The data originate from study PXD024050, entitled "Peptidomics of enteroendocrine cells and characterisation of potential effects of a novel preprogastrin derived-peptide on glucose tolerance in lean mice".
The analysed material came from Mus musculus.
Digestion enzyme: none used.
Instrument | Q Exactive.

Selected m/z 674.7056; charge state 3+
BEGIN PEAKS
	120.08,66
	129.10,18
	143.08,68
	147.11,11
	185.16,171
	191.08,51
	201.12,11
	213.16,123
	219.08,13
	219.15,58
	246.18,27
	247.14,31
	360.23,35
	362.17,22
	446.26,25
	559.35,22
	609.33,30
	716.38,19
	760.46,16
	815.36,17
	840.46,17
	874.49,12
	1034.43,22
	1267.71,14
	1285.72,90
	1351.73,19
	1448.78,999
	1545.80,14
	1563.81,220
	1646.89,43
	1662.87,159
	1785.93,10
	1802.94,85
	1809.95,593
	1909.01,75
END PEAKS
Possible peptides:
- IVFVDPSLTVRADITGRY - 0.90
Modifications: none; Theoretical neutral mass: 2021.0946 Da; Bond coverage: 7 of 17; Protein: Anterior gradient protein 2 homolog (Agr2, O88312); Location: 128-145; Order not fixed by the main ion series: S7-D13, I14-Y18
Identified fragments: 120.08 [F immonium], 185.16 [a2], 201.12 [int(SL)], 213.16 [b2], 219.15 [int(VF-CO)], 247.14 [int(VF)], 360.23 [b3], 362.17 [int(FVD)], 609.33 [y5], 716.38 [y13-NH3++], 1351.73 [y12], 1448.78 [y13], 1545.80 [y14-H2O], 1563.81 [y14], 1662.87 [y15], 1809.95 [y16], 1909.01 [y17]